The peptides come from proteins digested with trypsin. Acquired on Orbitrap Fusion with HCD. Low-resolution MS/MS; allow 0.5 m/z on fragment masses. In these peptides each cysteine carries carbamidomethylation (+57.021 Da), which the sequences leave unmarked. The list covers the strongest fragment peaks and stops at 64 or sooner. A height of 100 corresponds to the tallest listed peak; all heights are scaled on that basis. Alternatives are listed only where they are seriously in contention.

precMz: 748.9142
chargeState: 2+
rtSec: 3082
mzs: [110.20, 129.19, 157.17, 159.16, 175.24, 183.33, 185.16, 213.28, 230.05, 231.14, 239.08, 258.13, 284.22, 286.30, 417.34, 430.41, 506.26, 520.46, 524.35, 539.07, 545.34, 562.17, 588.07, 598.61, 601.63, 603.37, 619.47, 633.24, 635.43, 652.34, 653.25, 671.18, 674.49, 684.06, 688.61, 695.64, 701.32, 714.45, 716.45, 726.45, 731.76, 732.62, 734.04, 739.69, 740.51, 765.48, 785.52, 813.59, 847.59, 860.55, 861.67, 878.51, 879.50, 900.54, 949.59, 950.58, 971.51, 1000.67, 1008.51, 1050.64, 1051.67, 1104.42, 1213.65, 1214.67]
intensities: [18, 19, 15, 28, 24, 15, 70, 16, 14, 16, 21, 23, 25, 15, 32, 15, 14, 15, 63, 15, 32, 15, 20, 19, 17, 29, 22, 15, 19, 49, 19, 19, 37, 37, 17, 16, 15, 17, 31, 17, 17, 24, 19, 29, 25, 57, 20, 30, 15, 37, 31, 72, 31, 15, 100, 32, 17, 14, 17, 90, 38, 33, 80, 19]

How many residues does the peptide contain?
Length: 13 residues.

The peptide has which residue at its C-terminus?
Arginine (R)

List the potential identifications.
* LAVYTALLQPHDR, 99%

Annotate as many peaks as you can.
110.20 (imm(H)); 157.17 (a2 or y1-H2O); 175.24 (y1); 185.16 (b2); 284.22 (b3); 506.26 (y4-H2O); 524.35 (y4); 619.47 (b6); 652.34 (y5); 653.25 (y5 isotope); 714.45 (b7-H2O); 765.48 (y6); 878.51 (y7); 879.50 (y7 isotope); 949.59 (y8); 950.58 (y8 isotope); 1050.64 (y9); 1051.67 (y9 isotope); 1213.65 (y10); 1214.67 (y10 isotope)

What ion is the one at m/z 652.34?
m/z: 652.34 | Ion: y5 | Description: the last 5 residues (QPHDR), charge 1+